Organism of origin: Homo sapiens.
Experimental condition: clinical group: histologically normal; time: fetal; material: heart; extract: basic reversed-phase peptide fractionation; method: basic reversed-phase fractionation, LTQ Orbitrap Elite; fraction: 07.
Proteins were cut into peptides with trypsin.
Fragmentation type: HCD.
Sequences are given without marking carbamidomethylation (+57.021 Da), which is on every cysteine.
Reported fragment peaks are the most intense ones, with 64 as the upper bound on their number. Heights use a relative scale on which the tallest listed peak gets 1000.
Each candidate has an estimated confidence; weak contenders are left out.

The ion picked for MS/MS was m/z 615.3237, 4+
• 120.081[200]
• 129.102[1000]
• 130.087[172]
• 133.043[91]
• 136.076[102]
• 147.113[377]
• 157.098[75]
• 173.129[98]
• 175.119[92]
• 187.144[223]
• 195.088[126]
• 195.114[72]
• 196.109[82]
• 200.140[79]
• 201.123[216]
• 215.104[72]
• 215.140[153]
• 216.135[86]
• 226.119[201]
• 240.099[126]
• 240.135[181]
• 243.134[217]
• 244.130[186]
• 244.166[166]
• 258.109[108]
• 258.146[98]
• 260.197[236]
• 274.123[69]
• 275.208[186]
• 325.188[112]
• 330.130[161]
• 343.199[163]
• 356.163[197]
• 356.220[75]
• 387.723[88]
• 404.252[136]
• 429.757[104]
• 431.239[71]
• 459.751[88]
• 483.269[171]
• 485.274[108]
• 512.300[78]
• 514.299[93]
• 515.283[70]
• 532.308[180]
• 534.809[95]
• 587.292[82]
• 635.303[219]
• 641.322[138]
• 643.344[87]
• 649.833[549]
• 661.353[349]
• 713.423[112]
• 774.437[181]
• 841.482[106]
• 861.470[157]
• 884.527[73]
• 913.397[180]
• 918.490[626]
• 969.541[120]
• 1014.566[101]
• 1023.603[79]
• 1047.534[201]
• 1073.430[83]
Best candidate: (+42.01)-AKTKLEQQVDDLEGSLEQEKK (99%)
Bonds covered: 15 of 20
Precursor neutral mass: 2457.266 Da
Order not shown by the fragments: A1-T3, K4-E6
Peak annotations:
mz,ion
147.11,y(1) +K
275.21,y(2) +K
404.25,y(3) +E
532.31,y(4) +Q
661.35,y(5) +E
774.44,y(6) +L
387.72,y(6)(2+)
861.47,y(7) +S
431.24,y(7)(2+)
918.49,y(8) +G
459.75,y(8)(2+)
1047.53,y(9) +E
343.20,b(3) +(+42.01)-AKT
713.42,b(6) +KLE
841.48,b(7) +Q
969.54,b(8) +Q
485.27,b(8)(2+)
534.81,b(9)(2+) +V
649.83,b(11)(2+) +DD
129.10,y(1)-H2O
130.09,y(1)-NH3
514.30,y(4)-H2O
515.28,y(4)-NH3
258.15,y(4)-NH3(2+)
643.34,y(5)-H2O
325.19,b(3)-H2O
641.32,b(11)-NH3(2+)
173.13,internal SL-CO
201.12,internal SL
215.10,internal VD
215.14,internal LE-CO
240.10,internal EQ-H2O
243.13,internal LE
258.11,internal EQ
330.13,internal VDD